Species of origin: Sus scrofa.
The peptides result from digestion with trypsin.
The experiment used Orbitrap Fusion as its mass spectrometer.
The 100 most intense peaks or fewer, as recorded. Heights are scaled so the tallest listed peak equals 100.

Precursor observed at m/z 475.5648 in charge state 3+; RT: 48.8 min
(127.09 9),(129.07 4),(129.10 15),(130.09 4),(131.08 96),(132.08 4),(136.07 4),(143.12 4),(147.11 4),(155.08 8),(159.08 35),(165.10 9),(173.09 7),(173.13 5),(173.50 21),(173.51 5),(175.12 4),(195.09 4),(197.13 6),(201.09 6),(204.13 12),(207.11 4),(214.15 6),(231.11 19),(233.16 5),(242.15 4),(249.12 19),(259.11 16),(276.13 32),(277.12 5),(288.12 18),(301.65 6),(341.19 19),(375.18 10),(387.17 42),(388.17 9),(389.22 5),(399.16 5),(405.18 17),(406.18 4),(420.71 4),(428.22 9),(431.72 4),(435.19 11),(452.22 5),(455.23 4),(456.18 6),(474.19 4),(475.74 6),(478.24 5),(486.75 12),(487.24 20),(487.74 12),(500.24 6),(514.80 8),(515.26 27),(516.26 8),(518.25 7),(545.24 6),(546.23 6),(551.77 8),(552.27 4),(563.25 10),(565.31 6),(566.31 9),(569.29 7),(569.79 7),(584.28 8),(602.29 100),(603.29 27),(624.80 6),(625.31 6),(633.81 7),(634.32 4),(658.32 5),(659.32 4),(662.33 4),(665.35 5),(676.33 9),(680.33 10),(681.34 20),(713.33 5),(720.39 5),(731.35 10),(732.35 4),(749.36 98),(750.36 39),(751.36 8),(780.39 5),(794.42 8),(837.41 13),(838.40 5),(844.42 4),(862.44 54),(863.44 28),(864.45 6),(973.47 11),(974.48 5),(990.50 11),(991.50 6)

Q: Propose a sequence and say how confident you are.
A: SAEFQLFSSSHGK [confident, 99%]

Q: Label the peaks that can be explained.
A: [(147.11, "y(1)"), (204.13, "y(2)"), (341.19, "y(3)"), (428.22, "y(4)"), (515.26, "y(5)"), (602.29, "y(6)"), (301.65, "y(6)^2+"), (749.36, "y(7)"), (375.18, "y(7)^2+"), (862.44, "y(8)"), (431.72, "y(8)^2+"), (990.50, "y(9)"), (569.29, "y(10)^2+"), (633.81, "y(11)^2+"), (159.08, "b(2)"), (288.12, "b(3)"), (435.19, "b(4)"), (563.25, "b(5)"), (676.33, "b(6)"), (129.10, "y(1)-H2O"), (130.09, "y(1)-NH3"), (584.28, "y(6)-H2O"), (731.35, "y(7)-H2O"), (973.47, "y(9)-NH3"), (486.75, "y(9)-H2O^2+"), (487.24, "y(9)-NH3^2+"), (624.80, "y(11)-H2O^2+"), (545.24, "b(5)-H2O"), (658.32, "b(6)-H2O"), (131.08, "a(2)"), (173.09, "internal AE-CO"), (195.09, "internal HG"), (201.09, "internal AE"), (214.15, "internal QL-CO"), (242.15, "internal QL"), (249.12, "internal EF-CO"), (259.11, "internal EF-H2O"), (276.13, "internal FQ"), (277.12, "internal EF"), (387.17, "internal EFQ-H2O"), (389.22, "internal FQL"), (399.16, "internal SSSH"), (405.18, "internal EFQ"), (132.08, "a(2) M+1"), (388.17, "internal EFQ-H2O M+1"), (406.18, "internal EFQ M+1"), (487.74, "y(9)-NH3^2+ M+1"), (516.26, "y(5) M+1"), (569.79, "y(10)^2+ M+1"), (603.29, "y(6) M+1"), (625.31, "y(11)-H2O^2+ M+1"), (634.32, "y(11)^2+ M+1"), (659.32, "b(6)-H2O M+1"), (732.35, "y(7)-H2O M+1"), (750.36, "y(7) M+1"), (751.36, "y(7) M+2"), (863.44, "y(8) M+1"), (864.45, "y(8) M+2"), (974.48, "y(9)-NH3 M+1"), (991.50, "y(9) M+1")]

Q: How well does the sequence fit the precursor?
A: Theoretical m/z 475.5650; mass error -0.4 ppm.

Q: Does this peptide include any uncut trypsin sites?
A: No missed sites.

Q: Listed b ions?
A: b2, b3, b4, b5 and b6.